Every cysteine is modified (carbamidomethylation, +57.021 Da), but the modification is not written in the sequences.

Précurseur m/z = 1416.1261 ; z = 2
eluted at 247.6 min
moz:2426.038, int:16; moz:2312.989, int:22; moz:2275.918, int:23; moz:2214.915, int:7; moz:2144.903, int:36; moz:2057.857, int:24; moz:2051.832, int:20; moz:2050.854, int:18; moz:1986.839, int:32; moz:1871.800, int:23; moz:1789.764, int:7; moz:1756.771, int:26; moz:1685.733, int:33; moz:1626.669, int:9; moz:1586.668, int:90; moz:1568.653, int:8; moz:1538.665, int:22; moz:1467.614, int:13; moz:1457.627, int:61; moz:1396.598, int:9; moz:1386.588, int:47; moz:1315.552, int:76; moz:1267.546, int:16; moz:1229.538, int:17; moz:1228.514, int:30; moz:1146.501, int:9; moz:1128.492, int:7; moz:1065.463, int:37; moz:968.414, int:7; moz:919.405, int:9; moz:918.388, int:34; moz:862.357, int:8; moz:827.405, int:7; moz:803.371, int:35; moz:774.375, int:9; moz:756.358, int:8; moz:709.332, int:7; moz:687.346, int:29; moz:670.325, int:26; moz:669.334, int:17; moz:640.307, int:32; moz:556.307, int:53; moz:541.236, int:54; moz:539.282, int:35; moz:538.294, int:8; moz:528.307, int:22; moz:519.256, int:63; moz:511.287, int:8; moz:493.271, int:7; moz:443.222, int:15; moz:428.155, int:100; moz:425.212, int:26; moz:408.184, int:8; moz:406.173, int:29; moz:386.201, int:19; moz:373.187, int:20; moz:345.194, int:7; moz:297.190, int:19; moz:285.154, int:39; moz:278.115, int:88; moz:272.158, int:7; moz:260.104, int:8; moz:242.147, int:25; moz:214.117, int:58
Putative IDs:
1. NVATGLMSADDAVEAASYFDYVIGAMQ + a sodium ion in place of a proton (+21.982 Da) (site open): good
Neutral mass: 2830.238 Da
Marked peaks:
214.117	b2
242.147	int(IGA)
260.104	y2-H2O
272.158	int(VAT)
278.115	y2
285.154	b3
373.187	int(IGAM)
386.201	b4
406.173	y4
425.212	b5-H2O
443.222	b5
519.256	y5
528.307	a6
538.294	b6-H2O
539.282	b6-NH3
556.307	b6
669.334	b7-H2O
670.325	b7-NH3
687.346	b7
756.358	b8-H2O
774.375	b8
827.405	b9-H2O
918.388	y8
1065.463	y9
1128.492	b12-H2O
1146.501	b12
1228.514	y10
1315.552	y11
1386.588	y12
1457.627	y13
1568.653	y14-H2O
1586.668	y14
1685.733	y15
1756.771	y16
1871.800	y17
1986.839	y18
2050.854	b20
2057.857	y19
2144.903	y20
2275.918	y21
2312.989	b22

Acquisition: Sample: Phormidium sp. OSCR. The sample: material: cell pellet; treatment: 13C-bicarbonate (2% 13C); setting: stirred photobioreactor, 16:8 h light:dark. The proteins underwent trypsin digestion. Data were collected with HCD fragmentation on Q Exactive.